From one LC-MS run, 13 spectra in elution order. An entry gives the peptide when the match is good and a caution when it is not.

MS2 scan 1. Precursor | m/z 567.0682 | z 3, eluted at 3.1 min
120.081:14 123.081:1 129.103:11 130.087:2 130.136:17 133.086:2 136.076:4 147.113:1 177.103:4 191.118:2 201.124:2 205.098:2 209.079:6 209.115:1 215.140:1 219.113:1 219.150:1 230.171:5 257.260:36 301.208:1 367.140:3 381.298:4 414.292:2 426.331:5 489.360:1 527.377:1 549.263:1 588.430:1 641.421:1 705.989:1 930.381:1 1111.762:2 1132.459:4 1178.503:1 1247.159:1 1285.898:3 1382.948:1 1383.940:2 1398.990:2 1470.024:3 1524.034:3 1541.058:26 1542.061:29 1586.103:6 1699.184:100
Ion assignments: none
Top hit: unknown

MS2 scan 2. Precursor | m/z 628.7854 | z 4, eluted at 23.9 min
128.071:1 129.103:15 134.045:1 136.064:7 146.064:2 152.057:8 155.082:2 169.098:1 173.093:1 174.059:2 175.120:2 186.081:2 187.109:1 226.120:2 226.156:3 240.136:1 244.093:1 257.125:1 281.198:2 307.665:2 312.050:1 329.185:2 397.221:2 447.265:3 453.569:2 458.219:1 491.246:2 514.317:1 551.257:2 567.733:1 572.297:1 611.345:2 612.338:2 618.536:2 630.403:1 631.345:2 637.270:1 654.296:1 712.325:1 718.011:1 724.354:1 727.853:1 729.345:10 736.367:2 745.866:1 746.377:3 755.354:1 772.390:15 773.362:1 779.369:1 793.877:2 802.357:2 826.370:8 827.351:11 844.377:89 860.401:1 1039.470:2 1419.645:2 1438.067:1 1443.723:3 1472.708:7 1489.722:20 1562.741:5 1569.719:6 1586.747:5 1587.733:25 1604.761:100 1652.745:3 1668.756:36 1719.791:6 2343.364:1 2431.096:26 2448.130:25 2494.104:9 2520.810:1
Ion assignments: y1+ = 134.045 | a1+ = 146.064 | b1+ = 174.059 | internal PAA = 240.136 | b4++ = 307.665 | b3+ = 458.219 | y12++ = 637.270 | b5-NH3+ = 712.325 | b5+ = 729.345 | b6-H2O+ = 826.370 | b6-NH3+ = 827.351 | b6+ = 844.377 | y10+ = 1039.470 | y16-CH4SO+ = 1604.761 | y16+ = 1668.756 | y17-CH4SO+ = 1719.791
Top hit: (+42.01)-MQRRDDPAARM(+15.99)SRSSGRSGSMD
Confidence: 60%
Other possibilities: (+42.01)-MQRRDDPAARMSRSSGRSGSM(+15.99)D 30%
The site of the modification is ambiguous.

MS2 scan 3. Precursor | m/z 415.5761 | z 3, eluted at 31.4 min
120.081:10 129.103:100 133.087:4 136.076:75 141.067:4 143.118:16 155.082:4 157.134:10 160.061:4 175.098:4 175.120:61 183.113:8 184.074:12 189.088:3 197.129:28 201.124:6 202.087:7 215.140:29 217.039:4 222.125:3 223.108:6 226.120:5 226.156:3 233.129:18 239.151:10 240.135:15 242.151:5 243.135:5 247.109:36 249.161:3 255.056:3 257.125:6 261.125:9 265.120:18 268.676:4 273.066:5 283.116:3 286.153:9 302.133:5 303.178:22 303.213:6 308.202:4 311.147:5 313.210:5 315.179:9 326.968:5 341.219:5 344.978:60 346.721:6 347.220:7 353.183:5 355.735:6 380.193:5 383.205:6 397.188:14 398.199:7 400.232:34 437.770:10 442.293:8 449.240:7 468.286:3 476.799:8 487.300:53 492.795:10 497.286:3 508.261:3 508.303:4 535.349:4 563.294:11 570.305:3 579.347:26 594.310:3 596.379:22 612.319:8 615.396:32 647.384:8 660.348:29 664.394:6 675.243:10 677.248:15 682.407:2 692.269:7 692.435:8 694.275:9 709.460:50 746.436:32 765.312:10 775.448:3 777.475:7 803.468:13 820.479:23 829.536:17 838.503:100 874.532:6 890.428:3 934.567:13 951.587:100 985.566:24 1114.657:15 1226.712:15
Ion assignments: y1+ = 175.120 | a2+ = 215.140 | b2+ = 243.135 | y2-NH3+ = 286.153 | y2+ = 303.178 | y5++ = 308.202 | b3-H2O+ = 353.183 | y7++ = 437.770 | y4+ = 487.300 | b5-H2O+ = 612.319 | y5+ = 615.396 | y6+ = 746.436 | y7+ = 874.532 | y8-NH3+ = 985.566
Top hit: ELQKMKAIQR
Confidence: 99%
Other possibilities: none close

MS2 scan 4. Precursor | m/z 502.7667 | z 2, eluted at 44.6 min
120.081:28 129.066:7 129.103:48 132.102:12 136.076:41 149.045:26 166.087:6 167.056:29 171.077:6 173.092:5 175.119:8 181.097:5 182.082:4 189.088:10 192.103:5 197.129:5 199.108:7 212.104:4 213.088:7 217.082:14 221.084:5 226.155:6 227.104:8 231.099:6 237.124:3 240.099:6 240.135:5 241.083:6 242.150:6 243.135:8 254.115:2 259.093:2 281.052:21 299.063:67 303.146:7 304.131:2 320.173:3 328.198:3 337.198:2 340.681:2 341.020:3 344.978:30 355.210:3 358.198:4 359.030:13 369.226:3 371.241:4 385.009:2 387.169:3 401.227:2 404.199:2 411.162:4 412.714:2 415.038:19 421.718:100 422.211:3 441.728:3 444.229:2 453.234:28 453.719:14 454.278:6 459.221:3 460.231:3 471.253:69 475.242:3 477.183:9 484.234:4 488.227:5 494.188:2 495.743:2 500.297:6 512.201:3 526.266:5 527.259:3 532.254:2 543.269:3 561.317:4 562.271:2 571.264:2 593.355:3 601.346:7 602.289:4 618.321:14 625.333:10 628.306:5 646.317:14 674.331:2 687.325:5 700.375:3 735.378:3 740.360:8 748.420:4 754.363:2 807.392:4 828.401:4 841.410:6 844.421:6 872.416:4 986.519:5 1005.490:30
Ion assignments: none
Top hit: unknown

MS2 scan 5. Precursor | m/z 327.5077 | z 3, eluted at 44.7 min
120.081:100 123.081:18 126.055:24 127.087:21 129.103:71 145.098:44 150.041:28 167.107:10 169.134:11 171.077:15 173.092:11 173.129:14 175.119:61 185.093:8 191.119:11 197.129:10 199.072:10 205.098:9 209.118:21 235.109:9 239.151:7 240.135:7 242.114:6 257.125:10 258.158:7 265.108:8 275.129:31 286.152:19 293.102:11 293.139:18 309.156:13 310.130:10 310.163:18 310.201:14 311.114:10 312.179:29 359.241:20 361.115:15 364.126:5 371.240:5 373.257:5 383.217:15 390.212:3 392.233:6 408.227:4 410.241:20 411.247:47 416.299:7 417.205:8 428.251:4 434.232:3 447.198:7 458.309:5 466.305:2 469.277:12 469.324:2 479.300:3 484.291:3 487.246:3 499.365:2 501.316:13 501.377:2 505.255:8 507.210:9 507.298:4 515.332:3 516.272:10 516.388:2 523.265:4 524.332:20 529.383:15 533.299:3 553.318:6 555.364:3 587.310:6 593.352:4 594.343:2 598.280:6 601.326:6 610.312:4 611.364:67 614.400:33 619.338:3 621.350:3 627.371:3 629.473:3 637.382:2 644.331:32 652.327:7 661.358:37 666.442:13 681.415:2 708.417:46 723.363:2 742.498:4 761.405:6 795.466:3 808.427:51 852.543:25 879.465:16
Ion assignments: imm(F) = 120.081 | a2+ = 145.098 | b2+ = 173.092 | y1+ = 175.119 | y3-NH3+ = 417.205 | y3+ = 434.232 | y4-NH3+ = 516.272 | y4+ = 533.299 | y5-NH3+ = 587.310 | y6-NH3+ = 644.331 | y6+ = 661.358 | y7+ = 808.427 | y8+ = 879.465
Top hit: TAFGAVCRR
Confidence: 95%
Other possibilities: none close

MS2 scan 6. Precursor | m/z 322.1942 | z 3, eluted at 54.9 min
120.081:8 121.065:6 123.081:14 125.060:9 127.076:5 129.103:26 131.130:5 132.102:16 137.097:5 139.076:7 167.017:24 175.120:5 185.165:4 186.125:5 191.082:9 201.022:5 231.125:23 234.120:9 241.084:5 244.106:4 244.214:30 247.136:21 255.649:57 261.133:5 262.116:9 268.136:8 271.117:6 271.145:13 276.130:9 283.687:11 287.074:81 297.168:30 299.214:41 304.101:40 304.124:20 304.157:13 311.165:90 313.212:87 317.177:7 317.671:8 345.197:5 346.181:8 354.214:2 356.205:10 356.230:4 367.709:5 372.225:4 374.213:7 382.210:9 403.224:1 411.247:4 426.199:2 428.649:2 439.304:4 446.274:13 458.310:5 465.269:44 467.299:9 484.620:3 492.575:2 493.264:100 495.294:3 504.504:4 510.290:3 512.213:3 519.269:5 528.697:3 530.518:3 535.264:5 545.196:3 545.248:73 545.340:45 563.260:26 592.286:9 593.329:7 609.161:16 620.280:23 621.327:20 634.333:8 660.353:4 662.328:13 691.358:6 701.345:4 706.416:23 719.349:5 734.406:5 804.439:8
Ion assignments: b4++ = 247.136 | b5++ = 311.165 | b3+ = 356.205 | b6++ = 367.709 | a4+ = 465.269 | b4+ = 493.264 | a5+ = 593.329 | b5+ = 621.327 | a6+ = 706.416 | b6+ = 734.406
Top hit: RQAHQLLV
Confidence: 40%
Other possibilities: QARHQLVL 20%
Another sequence also explains some of the peaks.

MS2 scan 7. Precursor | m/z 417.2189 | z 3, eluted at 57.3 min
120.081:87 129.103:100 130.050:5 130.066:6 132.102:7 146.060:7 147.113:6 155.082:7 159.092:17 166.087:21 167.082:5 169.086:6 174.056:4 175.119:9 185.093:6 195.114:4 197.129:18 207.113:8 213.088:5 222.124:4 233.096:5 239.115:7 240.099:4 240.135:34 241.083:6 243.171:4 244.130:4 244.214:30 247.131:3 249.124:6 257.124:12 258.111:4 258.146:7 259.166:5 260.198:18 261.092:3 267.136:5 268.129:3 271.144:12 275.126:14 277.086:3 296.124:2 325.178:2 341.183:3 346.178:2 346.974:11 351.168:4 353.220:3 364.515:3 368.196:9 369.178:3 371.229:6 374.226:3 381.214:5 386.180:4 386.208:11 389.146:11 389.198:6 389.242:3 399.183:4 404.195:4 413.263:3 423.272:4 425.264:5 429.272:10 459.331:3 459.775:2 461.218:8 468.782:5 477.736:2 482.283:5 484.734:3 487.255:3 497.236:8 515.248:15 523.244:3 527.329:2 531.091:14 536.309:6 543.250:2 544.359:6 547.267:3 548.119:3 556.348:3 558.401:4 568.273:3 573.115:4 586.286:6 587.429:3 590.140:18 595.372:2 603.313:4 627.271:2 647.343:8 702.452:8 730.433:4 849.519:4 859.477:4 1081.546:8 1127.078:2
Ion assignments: imm(F) = 120.081 | y1+ = 132.102 | b3-NH3++ = 185.093 | b2-H2O+ = 240.135 | y2-NH3+ = 243.171 | b4-H2O++ = 249.124 | b2+ = 258.146 | y2+ = 260.198 | b3-H2O+ = 368.196 | b3-NH3+ = 369.178 | y3-H2O+ = 371.229 | b3+ = 386.208 | y3+ = 389.242 | a4+ = 487.255 | b4-H2O+ = 497.236 | b4+ = 515.248 | y4+ = 536.309 | b5-H2O+ = 568.273 | b5+ = 586.286 | y5-NH3+ = 647.343
Top hit: KEQEAQFEKL
Confidence: 99%
Other possibilities: none close

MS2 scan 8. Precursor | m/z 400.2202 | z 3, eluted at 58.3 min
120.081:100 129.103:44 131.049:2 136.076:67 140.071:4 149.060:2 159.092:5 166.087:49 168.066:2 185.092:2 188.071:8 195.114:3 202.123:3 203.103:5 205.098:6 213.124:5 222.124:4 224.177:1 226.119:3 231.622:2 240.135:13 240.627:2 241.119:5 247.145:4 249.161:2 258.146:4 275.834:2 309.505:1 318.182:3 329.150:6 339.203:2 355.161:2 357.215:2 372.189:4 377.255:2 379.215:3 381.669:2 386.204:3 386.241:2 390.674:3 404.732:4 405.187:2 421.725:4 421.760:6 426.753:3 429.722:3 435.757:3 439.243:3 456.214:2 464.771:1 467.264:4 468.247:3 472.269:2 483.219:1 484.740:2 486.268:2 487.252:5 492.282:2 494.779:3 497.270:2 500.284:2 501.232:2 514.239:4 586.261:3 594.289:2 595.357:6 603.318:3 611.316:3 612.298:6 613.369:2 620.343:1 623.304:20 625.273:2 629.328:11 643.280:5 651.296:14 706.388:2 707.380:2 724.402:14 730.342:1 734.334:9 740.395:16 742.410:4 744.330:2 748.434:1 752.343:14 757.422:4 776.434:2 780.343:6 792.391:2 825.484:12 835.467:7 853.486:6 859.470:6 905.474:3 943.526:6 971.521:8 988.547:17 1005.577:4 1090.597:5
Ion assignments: imm(F) = 120.081 | imm(Y) = 136.076 | y1+ = 166.087 | b2-H2O+ = 240.135 | b2-NH3+ = 241.119 | b2+ = 258.146 | y2+ = 329.150 | internal DKI = 357.215 | internal KQD = 372.189 | b6++ = 379.215 | internal EKQ = 386.204 | b3+ = 386.241 | b7-H2O++ = 426.753 | b7++ = 435.757 | b4-NH3+ = 497.270 | internal KQDK = 500.284 | internal EKQD = 501.232 | b5-H2O+ = 611.316 | b5-NH3+ = 612.298 | b5+ = 629.328 | b6-NH3+ = 740.395 | b6+ = 757.422 | b7-NH3+ = 853.486
Top hit: KEKQDKIYF
Confidence: 99%
Other possibilities: none close

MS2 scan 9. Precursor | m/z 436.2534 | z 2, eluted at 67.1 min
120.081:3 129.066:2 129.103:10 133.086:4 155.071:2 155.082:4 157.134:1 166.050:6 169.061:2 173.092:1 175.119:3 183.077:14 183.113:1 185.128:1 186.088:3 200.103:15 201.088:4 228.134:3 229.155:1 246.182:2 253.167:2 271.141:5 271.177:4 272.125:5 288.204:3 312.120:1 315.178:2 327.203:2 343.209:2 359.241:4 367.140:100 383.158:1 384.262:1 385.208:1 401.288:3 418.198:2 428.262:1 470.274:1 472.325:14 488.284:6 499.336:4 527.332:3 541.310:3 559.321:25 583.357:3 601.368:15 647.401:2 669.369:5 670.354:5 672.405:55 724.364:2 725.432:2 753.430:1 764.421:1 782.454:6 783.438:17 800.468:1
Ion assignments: internal AL-CO = 157.134 | internal AE-CO = 173.092 | b2-NH3+ = 183.077 | internal AL = 185.128 | b2+ = 200.103 | internal AE = 201.088 | b3+ = 271.141 | y2-NH3+ = 271.177 | internal AEA = 272.125 | y2+ = 288.204 | b4-NH3+ = 383.158 | y3-NH3+ = 384.262 | internal AEAL = 385.208 | y3+ = 401.288 | internal EALR = 470.274 | y4+ = 472.325 | y5-H2O+ = 583.357 | y5+ = 601.368 | y6+ = 672.405 | y7-H2O+ = 782.454 | y7-NH3+ = 783.438 | y7+ = 800.468
Top hit: AQAEALRI
Confidence: 98%
Other possibilities: none close

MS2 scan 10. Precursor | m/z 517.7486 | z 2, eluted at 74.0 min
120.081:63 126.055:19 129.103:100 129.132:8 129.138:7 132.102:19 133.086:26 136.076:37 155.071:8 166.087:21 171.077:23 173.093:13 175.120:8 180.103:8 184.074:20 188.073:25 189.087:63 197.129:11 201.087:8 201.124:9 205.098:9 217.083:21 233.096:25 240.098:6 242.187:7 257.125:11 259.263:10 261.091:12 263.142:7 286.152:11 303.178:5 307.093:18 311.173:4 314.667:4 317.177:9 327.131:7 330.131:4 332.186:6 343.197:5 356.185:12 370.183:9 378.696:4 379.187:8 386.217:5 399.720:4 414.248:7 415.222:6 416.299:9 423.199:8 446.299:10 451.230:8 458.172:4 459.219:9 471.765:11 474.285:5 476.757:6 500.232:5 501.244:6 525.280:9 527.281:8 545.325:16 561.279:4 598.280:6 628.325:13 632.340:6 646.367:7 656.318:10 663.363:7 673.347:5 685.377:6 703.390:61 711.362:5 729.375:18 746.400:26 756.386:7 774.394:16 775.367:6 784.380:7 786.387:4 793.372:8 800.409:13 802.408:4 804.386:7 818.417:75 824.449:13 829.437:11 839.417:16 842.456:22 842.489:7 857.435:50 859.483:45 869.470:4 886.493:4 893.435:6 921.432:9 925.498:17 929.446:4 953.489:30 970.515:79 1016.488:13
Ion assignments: a2+ = 189.087 | y1+ = 205.098 | b2+ = 217.083 | y6-H2O++ = 343.197 | y3+ = 474.285 | y4+ = 545.325 | y5+ = 646.367 | y6-H2O+ = 685.377 | y6+ = 703.390 | y7-H2O+ = 800.409 | y7+ = 818.417 | y8-H2O+ = 929.446
Top hit: SEDGTARLW
Confidence: 98%
Other possibilities: none close

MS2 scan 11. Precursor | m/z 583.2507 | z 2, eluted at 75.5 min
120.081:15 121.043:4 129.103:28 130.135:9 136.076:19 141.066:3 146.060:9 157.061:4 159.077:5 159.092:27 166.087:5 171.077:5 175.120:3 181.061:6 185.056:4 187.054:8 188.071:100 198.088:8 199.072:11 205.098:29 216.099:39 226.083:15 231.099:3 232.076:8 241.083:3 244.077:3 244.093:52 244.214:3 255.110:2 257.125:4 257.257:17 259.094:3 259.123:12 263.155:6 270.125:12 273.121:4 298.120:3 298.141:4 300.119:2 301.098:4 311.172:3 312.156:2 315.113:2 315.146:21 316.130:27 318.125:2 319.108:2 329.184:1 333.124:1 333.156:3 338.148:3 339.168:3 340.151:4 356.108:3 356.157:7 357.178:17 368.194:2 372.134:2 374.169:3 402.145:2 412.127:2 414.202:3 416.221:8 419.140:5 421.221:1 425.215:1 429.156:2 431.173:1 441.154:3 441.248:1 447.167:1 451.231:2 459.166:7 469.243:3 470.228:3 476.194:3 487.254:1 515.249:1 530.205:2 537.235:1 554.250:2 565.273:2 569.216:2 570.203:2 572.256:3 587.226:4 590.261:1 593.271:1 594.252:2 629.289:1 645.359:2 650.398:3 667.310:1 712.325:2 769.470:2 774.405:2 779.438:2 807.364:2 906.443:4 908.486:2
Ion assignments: imm(W) = 159.092 | y1+ = 205.098 | a2+ = 216.099 | b2-H2O+ = 226.083 | b2+ = 244.093 | internal GTGG = 273.121 | internal TCQ-H2O = 315.113 | y2-H2O+ = 315.146 | y2-NH3+ = 316.130 | internal GGTC = 319.108 | a3+ = 329.184 | internal TCQ = 333.124 | y2+ = 333.156 | b3-H2O+ = 339.168 | b3-NH3+ = 340.151 | b3+ = 357.178 | b4+ = 414.202 | y3-NH3+ = 419.140 | a5+ = 487.254 | b5+ = 515.249 | b6-H2O+ = 554.250 | b7+ = 629.289 | b8-H2O+ = 712.325
Top hit: NEIGTGGTCQW
Confidence: 99%
Other possibilities: none close

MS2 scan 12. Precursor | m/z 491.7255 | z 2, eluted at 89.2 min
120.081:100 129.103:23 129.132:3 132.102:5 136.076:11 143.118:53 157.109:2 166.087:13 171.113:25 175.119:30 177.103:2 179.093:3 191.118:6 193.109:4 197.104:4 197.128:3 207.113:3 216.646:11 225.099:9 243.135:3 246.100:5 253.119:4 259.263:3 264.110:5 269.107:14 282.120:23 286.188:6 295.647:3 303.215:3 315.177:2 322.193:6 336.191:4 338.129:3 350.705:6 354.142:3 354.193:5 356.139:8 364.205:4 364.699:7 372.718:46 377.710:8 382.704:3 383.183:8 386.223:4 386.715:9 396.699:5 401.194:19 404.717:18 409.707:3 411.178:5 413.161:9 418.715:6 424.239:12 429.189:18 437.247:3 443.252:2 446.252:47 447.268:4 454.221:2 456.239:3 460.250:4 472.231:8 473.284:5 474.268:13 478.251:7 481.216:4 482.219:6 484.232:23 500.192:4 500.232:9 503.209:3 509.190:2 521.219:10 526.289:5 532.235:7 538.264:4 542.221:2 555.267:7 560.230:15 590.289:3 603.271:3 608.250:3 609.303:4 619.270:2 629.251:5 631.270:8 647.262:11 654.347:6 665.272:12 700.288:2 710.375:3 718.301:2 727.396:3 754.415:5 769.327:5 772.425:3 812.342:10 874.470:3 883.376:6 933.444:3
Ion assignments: imm(F) = 120.081 | a2+ = 143.118 | y1+ = 166.087 | b2+ = 171.113 | y2+ = 253.119 | internal GSH-H2O = 264.110 | internal GSH = 282.120 | internal SHM-H2O = 338.129 | internal SHM = 356.139 | internal GSHM = 413.161 | internal FGSH = 429.189 | y4-H2O+ = 503.209 | y4+ = 521.219 | y5+ = 608.250 | y6-H2O+ = 647.262 | y6+ = 665.272 | y7+ = 812.342 | y8+ = 883.376
Top hit: VAFGSHMSF
Confidence: 99%
Other possibilities: none close

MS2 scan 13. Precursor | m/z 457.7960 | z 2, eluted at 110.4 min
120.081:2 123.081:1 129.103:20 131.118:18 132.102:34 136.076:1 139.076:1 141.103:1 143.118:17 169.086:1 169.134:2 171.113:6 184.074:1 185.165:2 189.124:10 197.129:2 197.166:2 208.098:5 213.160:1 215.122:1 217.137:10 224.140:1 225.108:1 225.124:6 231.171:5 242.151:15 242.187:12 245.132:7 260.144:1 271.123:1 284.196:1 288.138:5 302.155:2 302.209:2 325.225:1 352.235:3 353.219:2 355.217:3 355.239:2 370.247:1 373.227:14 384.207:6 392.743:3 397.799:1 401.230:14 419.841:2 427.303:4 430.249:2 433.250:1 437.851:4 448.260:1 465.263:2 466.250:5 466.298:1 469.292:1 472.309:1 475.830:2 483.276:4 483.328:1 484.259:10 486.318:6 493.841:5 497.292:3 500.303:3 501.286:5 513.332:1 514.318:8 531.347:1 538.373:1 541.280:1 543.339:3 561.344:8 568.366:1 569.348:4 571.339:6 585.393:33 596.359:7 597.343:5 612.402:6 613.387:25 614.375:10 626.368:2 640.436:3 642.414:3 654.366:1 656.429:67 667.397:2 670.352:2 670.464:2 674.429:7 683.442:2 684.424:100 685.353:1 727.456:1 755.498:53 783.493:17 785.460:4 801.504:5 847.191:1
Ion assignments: y1+ = 132.102 | y2-H2O+ = 213.160 | a2+ = 217.137 | y2+ = 231.171 | b2+ = 245.132 | y3-H2O+ = 284.196 | y3+ = 302.209 | b3-NH3+ = 384.207 | y7-NH3++ = 392.743 | b3+ = 401.230 | b4-NH3+ = 497.292 | internal MRLV = 500.303 | b4+ = 514.318 | a5+ = 585.393 | b5-NH3+ = 596.359 | b5+ = 613.387 | a6+ = 656.429 | b6-NH3+ = 667.397 | y6+ = 670.464 | b6+ = 684.424 | a7+ = 755.498 | b7+ = 783.493 | y7+ = 801.504
Top hit: IMRLVAVI
Confidence: 95%
Other possibilities: none close

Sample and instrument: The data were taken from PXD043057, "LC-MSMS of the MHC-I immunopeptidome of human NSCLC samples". Sampled organism(s): Homo sapiens. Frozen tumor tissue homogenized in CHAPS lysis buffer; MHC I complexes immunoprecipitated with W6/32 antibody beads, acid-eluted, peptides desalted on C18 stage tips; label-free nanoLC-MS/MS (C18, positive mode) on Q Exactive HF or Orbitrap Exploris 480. The experiment did not involve protease digestion of the sample.